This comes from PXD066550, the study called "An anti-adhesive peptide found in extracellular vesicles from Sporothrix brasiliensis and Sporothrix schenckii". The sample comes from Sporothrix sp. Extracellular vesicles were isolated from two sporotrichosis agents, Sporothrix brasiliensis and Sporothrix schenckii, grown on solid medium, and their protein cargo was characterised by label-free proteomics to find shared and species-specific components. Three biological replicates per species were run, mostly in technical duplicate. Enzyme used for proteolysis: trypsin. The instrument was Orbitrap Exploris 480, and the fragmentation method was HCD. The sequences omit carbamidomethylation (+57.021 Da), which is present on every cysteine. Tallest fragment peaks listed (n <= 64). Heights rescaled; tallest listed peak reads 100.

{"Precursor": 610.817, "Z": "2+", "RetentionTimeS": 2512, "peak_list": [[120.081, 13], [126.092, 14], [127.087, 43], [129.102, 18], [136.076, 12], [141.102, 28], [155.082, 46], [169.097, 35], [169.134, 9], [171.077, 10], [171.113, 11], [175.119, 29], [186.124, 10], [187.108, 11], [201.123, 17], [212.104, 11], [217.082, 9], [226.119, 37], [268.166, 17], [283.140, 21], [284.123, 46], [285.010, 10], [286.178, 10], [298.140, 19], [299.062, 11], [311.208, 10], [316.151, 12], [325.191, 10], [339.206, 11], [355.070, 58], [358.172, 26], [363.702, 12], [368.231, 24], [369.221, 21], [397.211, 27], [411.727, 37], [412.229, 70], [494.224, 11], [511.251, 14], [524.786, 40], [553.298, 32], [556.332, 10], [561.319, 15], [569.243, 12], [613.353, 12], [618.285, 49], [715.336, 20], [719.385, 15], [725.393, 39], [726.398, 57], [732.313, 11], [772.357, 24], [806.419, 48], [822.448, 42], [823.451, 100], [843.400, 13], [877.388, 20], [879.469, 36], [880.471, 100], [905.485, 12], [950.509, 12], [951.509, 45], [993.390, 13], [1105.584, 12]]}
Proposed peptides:
#1 VSEVSSAPAFAR [high]
Mods: none
Chemical formula: C53H85N15O18
Monoisotopic mass: 1219.6197 Da
Bond coverage: 6 of 11
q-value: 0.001
Protein: Cell wall integrity and stress response component 4 (WSC4, A0ABP0B1B7)
Neutral mass: 1219.619 Da
Residues the ladder does not order: V1-S2, S6-A7, P8-A11
Fragment assignments:
120.08 → F immonium
169.10 → b2-H2O
175.12 → y1
187.11 → b2
298.14 → b3-H2O
316.15 → b3
397.21 → b4-H2O
561.32 → y5
719.39 → y7
806.42 → y8
905.49 → y9